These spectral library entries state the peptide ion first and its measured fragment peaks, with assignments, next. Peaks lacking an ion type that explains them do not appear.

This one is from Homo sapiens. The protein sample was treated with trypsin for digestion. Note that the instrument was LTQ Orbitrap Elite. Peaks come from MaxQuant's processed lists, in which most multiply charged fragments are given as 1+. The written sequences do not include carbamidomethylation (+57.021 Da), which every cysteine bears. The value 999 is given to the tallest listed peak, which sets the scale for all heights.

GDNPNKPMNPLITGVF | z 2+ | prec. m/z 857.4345
120.081	176	imm(F)
166.087	190	y1
173.057	110	b2
258.145	459	internal TGV
265.155	239	y2
287.099	101	b3
324.229	162	internal PLI
340.199	259	internal PNK
343.147	246	internal PMN
423.223	160	y4
484.715	290	b9(2+)
524.733	229	b10-NH3(2+)
581.272	241	b11-NH3(2+)
589.779	550	b11(2+)
626.285	116	b6
637.819	172	b12-NH3(2+)
666.368	323	internal PMNPLI
687.858	134	b13-H2O(2+)
716.357	248	b14-H2O(2+)
725.365	119	b14(2+)
854.392	135	b8
951.390	129	b9-NH3
968.424	623	b9
1065.484	830	b10
1150.562	999	a11
1178.572	605	b11
1291.656	639	b12
Estimated probability: 99%

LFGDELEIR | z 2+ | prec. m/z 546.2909
120.081	712	imm(F)
175.120	65	y1
233.165	461	a2
261.159	113	b2
288.203	88	y2
530.332	94	y4
659.374	112	y5
774.398	93	y6
831.420	999	y7
978.483	216	y8
Estimated probability: 99%

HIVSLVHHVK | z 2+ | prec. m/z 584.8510
110.071	862	imm(H)
129.102	100	y1-H2O
130.087	107	y1-NH3
147.113	171	y1
223.155	919	a2
246.180	68	y2
251.150	716	b2
332.209	93	b3-H2O
350.217	97	b3
383.241	137	y3
520.299	130	y4
649.403	65	b6
732.444	44	y6
786.464	194	b7
819.486	237	y7
918.553	999	y8
923.523	359	b8
1022.592	272	b9
1031.634	173	y9
Estimated probability: 99%